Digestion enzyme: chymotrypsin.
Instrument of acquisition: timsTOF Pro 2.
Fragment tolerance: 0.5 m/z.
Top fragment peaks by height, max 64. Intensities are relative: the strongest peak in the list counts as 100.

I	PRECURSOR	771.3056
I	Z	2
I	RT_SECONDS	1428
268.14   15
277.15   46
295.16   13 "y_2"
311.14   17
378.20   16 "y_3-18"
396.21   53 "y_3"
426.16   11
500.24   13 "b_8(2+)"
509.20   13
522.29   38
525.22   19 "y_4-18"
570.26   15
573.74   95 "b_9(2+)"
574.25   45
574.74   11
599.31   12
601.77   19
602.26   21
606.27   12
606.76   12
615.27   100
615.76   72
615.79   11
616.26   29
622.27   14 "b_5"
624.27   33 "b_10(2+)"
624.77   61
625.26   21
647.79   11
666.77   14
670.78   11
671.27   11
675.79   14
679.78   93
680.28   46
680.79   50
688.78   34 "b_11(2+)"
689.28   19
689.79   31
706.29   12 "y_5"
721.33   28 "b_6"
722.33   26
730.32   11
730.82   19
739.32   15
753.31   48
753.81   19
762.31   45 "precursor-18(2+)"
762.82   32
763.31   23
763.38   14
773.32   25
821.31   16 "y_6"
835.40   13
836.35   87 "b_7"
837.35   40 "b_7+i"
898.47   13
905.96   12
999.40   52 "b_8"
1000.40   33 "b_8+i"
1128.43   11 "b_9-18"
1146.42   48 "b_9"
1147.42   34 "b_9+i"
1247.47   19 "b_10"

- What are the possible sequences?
  EHPEEVDYM[+15.9949]TEF (prob. 99%)